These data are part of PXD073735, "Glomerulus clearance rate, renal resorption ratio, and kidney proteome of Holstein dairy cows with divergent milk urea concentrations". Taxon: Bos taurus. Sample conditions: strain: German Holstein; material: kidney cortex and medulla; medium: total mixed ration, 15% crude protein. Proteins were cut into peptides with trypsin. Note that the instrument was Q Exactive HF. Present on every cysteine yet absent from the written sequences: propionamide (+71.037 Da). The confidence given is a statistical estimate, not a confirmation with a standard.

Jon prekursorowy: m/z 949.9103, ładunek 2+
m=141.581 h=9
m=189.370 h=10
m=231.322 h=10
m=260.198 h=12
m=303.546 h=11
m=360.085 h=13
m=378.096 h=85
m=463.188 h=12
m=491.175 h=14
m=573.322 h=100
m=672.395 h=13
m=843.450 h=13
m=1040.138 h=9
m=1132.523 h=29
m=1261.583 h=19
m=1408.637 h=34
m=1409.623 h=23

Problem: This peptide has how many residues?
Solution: The peptide has 16 residues.

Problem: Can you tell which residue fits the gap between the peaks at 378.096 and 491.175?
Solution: The two peaks differ by 113.079; this matches leucine or isoleucine (L/I), residue mass 113.084.

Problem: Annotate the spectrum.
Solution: 260.198 = y2 | 360.085 = b3-H2O | 378.096 = b3 | 491.175 = b4 | 573.322 = y5 | 672.395 = y6 | 843.450 = y8 | 1132.523 = y10 | 1261.583 = y11 | 1408.637 = y12

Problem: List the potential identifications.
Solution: DDM[Oxidation]IFEDCGNVPSELK
Confidence in the match: very strong

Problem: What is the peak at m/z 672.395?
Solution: The peak at m/z 672.395 is y6: the last 6 residues (VPSELK), charge 1+.